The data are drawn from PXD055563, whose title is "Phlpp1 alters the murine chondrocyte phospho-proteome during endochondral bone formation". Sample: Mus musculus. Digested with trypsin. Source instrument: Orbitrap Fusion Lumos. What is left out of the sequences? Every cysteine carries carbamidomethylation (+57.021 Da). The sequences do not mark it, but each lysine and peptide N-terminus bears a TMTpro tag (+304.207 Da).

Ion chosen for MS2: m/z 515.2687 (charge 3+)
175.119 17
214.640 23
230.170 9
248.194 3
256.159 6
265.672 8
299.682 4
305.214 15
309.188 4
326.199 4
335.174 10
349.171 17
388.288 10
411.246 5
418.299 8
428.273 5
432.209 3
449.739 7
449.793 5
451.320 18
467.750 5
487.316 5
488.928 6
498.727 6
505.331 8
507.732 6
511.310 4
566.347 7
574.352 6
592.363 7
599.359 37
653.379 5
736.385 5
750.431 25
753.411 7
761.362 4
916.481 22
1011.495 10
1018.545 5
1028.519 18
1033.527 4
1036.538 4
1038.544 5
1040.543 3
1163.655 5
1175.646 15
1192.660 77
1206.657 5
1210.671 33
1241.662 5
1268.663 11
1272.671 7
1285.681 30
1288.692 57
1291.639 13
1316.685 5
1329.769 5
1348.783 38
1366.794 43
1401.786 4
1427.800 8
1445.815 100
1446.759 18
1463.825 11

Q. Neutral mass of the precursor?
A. It is 1542.784 Da, since (m/z − 1.00728) × 3 gives that value.

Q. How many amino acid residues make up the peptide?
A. Residue count: 11.

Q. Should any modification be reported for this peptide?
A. Affirmative: phosphorylation on T8.

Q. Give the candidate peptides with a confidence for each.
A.
#1 LSSTGGQT[Phospho]PRR	99%

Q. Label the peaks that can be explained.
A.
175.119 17 y1
214.640 23 y3²⁺
230.170 9 unknown
248.194 3 unknown
256.159 6 y4-H3PO4²⁺
265.672 8 unknown
299.682 4 unknown
305.214 15 intact tag
309.188 4 unknown
326.199 4 unknown
335.174 10 unknown
349.171 17 unknown
388.288 10 unknown
411.246 5 y3-NH3
418.299 8 b1
428.273 5 y3
432.209 3 unknown
449.739 7 unknown
449.793 5 unknown
451.320 18 unknown
467.750 5 unknown
487.316 5 b2-H2O
488.928 6 unknown
498.727 6 unknown
505.331 8 b2
507.732 6 unknown
511.310 4 y4-H3PO4
566.347 7 unknown
574.352 6 b3-H2O
592.363 7 b3
599.359 37 unknown
653.379 5 unknown
736.385 5 unknown
750.431 25 b5
753.411 7 y7-H3PO4
761.362 4 unknown
916.481 22 unknown
1011.495 10 unknown
1018.545 5 b8-H3PO4
1028.519 18 y10-H3PO4
1033.527 4 unknown
1036.538 4 unknown
1038.544 5 unknown
1040.543 3 unknown
1163.655 5 unknown
1175.646 15 unknown
1192.660 77 unknown
1206.657 5 unknown
1210.671 33 unknown
1241.662 5 unknown
1268.663 11 unknown
1272.671 7 unknown
1285.681 30 unknown
1288.692 57 unknown
1291.639 13 unknown
1316.685 5 unknown
1329.769 5 unknown
1348.783 38 unknown
1366.794 43 unknown
1401.786 4 unknown
1427.800 8 unknown
1445.815 100 unknown
1446.759 18 unknown
1463.825 11 unknown

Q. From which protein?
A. Protein IWS1 homolog (Iws1, Q8C1D8), residues 665 to 675.

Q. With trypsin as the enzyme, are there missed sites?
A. 1, after R10.